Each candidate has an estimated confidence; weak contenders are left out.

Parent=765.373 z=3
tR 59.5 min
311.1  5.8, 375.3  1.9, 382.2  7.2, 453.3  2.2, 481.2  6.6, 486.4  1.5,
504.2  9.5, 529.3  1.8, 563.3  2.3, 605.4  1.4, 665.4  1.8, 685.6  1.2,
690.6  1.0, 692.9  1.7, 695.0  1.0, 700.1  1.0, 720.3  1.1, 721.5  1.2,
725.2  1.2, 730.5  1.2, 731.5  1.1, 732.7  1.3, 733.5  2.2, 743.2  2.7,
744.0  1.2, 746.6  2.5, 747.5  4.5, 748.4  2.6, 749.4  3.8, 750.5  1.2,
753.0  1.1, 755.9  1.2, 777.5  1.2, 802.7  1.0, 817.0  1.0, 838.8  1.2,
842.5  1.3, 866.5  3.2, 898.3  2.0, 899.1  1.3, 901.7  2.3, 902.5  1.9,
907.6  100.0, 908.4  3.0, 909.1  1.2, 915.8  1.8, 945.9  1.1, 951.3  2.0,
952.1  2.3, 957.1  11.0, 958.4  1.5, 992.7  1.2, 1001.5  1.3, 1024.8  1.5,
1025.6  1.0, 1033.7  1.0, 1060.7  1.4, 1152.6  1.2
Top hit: (-17.03)-QQAAVPLESETHGGEDVAVFAR
Posterior probability: 99%
PTMs: cyclisation to pyroglutamate on the N-terminus | Molecular formula: C99H152N28O35 | Monoisotopic mass: 2293.0975 Da | Share of listed intensity explained: 61% | Bond coverage: 4 of 21 | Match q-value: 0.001 | Precursor neutral mass: 2293.097 Da
Annotation: 563.3: y_5, 957.1: y_18++, 311.1: b_3, 382.2: b_4, 481.2: b_5, 866.5: b_17++, 453.3: a_5, 907.6: y_17++ or b_9

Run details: Proteolysis: trypsin. Spectra were acquired by CID fragmentation; the instrument was LTQ Orbitrap Velos. Fragment masses are of low resolution, good to about 0.5 m/z.